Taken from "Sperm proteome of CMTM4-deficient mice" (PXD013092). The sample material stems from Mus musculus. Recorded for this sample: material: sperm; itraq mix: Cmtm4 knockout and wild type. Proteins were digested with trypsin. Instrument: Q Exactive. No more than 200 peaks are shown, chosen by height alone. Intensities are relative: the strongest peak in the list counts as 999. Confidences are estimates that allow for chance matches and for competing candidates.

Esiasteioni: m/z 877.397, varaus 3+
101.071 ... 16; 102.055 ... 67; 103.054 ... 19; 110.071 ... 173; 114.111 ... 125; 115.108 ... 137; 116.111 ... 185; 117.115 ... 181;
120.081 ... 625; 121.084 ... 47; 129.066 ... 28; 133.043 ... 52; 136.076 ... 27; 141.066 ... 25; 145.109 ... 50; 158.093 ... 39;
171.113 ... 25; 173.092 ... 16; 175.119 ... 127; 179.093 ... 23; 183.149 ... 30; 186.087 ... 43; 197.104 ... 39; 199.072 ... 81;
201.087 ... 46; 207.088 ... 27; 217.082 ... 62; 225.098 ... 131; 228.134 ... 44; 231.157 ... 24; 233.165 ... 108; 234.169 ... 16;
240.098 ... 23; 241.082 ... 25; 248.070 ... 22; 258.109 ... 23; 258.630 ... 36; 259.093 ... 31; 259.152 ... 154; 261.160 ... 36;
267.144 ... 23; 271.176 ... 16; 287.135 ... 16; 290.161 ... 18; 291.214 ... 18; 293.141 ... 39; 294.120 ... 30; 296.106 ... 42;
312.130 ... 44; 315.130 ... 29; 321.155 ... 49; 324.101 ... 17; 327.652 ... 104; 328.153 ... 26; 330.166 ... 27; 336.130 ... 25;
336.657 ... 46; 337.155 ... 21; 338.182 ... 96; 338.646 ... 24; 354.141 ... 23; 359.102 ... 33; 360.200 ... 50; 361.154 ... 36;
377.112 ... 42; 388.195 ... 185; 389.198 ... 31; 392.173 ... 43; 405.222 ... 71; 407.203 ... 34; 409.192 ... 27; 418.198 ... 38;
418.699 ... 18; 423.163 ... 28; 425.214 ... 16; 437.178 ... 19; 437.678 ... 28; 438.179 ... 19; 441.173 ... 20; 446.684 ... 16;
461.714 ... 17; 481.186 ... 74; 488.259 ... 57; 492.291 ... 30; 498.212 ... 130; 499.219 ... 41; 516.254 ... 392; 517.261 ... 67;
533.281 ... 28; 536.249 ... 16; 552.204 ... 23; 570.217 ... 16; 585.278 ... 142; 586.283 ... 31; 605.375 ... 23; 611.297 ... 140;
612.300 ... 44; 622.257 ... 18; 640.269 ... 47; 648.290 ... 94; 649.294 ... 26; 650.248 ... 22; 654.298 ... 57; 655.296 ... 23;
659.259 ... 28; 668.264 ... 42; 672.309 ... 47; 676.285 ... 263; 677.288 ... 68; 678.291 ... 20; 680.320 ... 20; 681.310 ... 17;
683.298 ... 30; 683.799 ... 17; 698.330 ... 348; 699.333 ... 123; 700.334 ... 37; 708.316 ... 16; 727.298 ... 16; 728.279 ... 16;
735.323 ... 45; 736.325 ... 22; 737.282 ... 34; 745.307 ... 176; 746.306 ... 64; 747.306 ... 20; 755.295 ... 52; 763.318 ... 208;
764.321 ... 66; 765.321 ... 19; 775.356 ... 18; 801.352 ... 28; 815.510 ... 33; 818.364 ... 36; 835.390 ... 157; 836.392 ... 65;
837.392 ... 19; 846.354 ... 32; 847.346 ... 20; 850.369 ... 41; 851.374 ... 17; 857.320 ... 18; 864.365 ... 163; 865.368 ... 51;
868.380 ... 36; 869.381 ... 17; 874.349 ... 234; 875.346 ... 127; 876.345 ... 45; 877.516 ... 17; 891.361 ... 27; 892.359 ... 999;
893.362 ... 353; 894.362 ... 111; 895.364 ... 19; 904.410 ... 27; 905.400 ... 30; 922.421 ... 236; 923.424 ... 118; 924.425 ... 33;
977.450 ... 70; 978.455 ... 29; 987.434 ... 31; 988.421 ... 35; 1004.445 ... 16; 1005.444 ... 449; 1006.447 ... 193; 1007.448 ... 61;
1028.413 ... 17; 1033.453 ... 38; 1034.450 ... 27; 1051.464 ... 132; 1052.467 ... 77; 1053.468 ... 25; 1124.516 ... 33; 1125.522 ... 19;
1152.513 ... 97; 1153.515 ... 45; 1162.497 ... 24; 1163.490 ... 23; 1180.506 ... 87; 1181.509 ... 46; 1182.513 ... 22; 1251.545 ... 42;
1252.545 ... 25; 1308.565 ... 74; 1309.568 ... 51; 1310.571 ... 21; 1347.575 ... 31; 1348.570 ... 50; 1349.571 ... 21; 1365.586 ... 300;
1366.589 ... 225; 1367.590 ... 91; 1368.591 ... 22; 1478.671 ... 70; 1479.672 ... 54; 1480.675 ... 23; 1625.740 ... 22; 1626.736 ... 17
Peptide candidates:
1. (+144.10)-NEQC(+57.02)SELFIGGAEESHSLC(+57.02)YR [99%]
Elemental formula: C107[13C]3H168N31[15N]O39S2
Bonds covered: 20 of 20
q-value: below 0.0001
Protein match: Disintegrin and metalloproteinase domain-containing protein 7 (Adam7, O35227)
Precursor neutral mass: 2629.169 Da
Order taken from the database: none
Peak assignments: 101.071 -> Q immonium | 102.055 -> E immonium | 110.071 -> H immonium | 114.111 -> reporter ion | 115.108 -> reporter ion | 116.111 -> reporter ion | 117.115 -> reporter ion | 120.081 -> F immonium | 121.084 -> F immonium iso1 | 129.066 -> int. GA | 133.043 -> C(cam) immonium | 136.076 -> Y immonium | 145.109 -> tag ion | 158.093 -> y1-17 | 171.113 -> int. IG | 173.092 -> int. AE-28 | 175.119 -> y1 | 186.087 -> int. GGA | 197.104 -> int. SH-28 | 199.072 -> int. SE-18 | 201.087 -> int. AE | 207.088 -> int. SH-18 | 217.082 -> int. SE | 225.098 -> int. SH | 228.134 -> int. IGG | 231.157 -> a1 | 233.165 -> int. LF-28 | 234.169 -> int. LF-28 iso1 | 240.098 -> int. EQ-18 | 241.082 -> int. EE-18 | 248.070 -> int. C(+57.02)S | 258.109 -> int. EQ | 259.093 -> int. EE | 259.152 -> b1 | 261.160 -> int. LF | 294.120 -> int. SHS-18 | 296.106 -> int. C(+57.02)Y-28 | 312.130 -> int. SHS | 315.130 -> int. GGAE | 321.155 -> y2-17 | 324.101 -> int. C(+57.02)Y | 330.166 -> int. SEL | 336.130 -> int. ESH-18 | 338.182 -> y2 | 354.141 -> int. ESH | 359.102 -> int. C(+57.02)SE-18 | 360.200 -> a2 | 361.154 -> int. SLC(+57.02) | 377.112 -> int. C(+57.02)SE | 388.195 -> b2 | 389.198 -> b2 iso1 | 409.192 -> y6-18^2+ | 418.198 -> y6^2+ | 418.699 -> y6^2+ iso1 | 425.214 -> int. SHSL | 441.173 -> int. ESHS | 461.714 -> y7^2+ | 481.186 -> y3-17 | 488.259 -> a3 | 498.212 -> y3 | 499.219 -> y3 iso1 | 516.254 -> b3 | 517.261 -> b3 iso1 | 611.297 -> y4 | 612.300 -> y4 iso1 | 648.290 -> a4 | 649.294 -> a4 iso1 | 659.259 -> b4-17 | 676.285 -> b4 | 677.288 -> b4 iso1 | 678.291 -> b4 iso2 | 680.320 -> y5-18 | 681.310 -> y5-17 | 683.298 -> y12^2+ | 683.799 -> y12^2+ iso1 | 698.330 -> y5 | 699.333 -> y5 iso1 | 700.334 -> y5 iso2 | 735.323 -> a5 | 736.325 -> a5 iso1 | 745.307 -> b5-18 | 746.306 -> b5-18 iso1 | 747.306 -> b5-18 iso2 | 763.318 -> b5 | 764.321 -> b5 iso1 | 765.321 -> b5 iso2 | 818.364 -> y6-17 | 835.390 -> y6 | 836.392 -> y6 iso1 | 837.392 -> y6 iso2 | 864.365 -> a6 | 865.368 -> a6 iso1 | 874.349 -> b6-18 | 875.346 -> b6-18 iso1 | 876.345 -> b6-18 iso2 | 892.359 -> b6 | 893.362 -> b6 iso1 | 894.362 -> b6 iso2 | 895.364 -> b6 iso3 | 904.410 -> y7-18 | 905.400 -> y7-17 | 922.421 -> y7 | 923.424 -> y7 iso1 | 924.425 -> y7 iso2 | 977.450 -> a7 | 978.455 -> a7 iso1 | 987.434 -> b7-18 | 988.421 -> b7-17 | 1005.444 -> b7 | 1006.447 -> b7 iso1 | 1007.448 -> b7 iso2 | 1033.453 -> y8-18 | 1034.450 -> y8-18 iso1 | 1051.464 -> y8 | 1052.467 -> y8 iso1 | 1053.468 -> y8 iso2 | 1124.516 -> a8 | 1125.522 -> a8 iso1 | 1152.513 -> b8 | 1153.515 -> b8 iso1 | 1162.497 -> y9-18 | 1180.506 -> y9 | 1181.509 -> y9 iso1 | 1182.513 -> y9 iso2 | 1251.545 -> y10 | 1252.545 -> y10 iso1 | 1308.565 -> y11 | 1309.568 -> y11 iso1 | 1310.571 -> y11 iso2 | 1347.575 -> y12-18 | 1348.570 -> y12-17 | 1349.571 -> y12-17 iso1 | 1365.586 -> y12 | 1366.589 -> y12 iso1 | 1367.590 -> y12 iso2 | 1368.591 -> y12 iso3 | 1478.671 -> y13 | 1479.672 -> y13 iso1 | 1480.675 -> y13 iso2 | 1625.740 -> y14 | 1626.736 -> y14 iso1